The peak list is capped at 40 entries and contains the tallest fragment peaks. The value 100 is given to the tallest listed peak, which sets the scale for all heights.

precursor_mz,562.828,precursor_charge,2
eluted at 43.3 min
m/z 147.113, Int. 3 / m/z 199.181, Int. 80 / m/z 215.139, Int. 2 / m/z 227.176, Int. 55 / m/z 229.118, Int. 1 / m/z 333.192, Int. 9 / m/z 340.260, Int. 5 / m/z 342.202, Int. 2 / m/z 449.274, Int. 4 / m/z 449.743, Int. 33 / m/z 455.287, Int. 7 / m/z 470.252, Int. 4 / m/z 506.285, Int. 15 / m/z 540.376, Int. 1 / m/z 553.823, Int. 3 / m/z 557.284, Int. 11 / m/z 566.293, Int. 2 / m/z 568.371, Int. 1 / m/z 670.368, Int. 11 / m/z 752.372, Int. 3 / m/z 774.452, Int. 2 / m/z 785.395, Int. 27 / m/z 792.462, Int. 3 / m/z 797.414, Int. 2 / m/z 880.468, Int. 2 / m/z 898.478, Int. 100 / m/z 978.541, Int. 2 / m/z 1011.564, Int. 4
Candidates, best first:
- LILDLSHWK: 99%
PTMs: none
Matched intensity: 97%
Bond coverage: 8 of 8
Order not shown by the fragments: none
Labelled peaks: 147.11 y1; 333.19 y2; 470.25 y3; 557.28 y4; 670.37 y5; 785.40 y6; 898.48 y7; 449.74 y7++; 1011.56 y8; 506.29 y8++; 227.18 b2; 340.26 b3; 455.29 b4; 568.37 b5; 792.46 b7; 978.54 b8; 880.47 y7-H2O; 774.45 b7-H2O; 199.18 a2; 540.38 a5; 553.82 p-H2O++; 229.12 int. LD; 342.20 int. ILD

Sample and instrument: Conditions of this sample: run type: standard. The data were collected using HCD fragmentation. The peptides are synthetic standards.